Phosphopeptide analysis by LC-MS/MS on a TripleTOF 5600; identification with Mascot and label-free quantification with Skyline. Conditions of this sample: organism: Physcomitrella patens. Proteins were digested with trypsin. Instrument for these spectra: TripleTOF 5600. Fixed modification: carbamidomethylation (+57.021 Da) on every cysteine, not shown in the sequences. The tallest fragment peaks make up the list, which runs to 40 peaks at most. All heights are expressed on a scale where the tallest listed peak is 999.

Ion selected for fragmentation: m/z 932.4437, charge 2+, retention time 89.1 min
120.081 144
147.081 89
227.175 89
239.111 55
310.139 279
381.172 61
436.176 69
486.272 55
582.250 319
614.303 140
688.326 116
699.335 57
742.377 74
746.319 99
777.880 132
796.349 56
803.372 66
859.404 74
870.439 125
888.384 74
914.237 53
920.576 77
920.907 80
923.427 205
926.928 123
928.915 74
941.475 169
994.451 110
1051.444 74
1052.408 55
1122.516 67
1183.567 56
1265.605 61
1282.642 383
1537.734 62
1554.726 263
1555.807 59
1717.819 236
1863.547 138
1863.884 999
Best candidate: DSAGGLLQQAGNAVSNAYQ
Posterior probability: 0.99
Precursor mass error: -1.6 ppm | Intensity explained: 67% | Backbone bonds with an ion: 9 of 18 | Precursor neutral mass: 1862.873 Da | Peptide ends: one end was not made by the enzyme | Stretches of unproven order: D1-L7, G11-A13, S15-N16
Peak assignments:
mz,ion
1863.884,p
1282.642,b14
582.250,y5
310.139,y2
1554.726,b17
1717.819,b18
923.427,y9
941.475,b10
614.303,b7
870.439,b9
994.451,y10
227.175,internal LL
742.377,b8
1122.516,y11
1537.734,b17-NH3
381.172,y3
1265.605,b14-NH3
1183.567,b13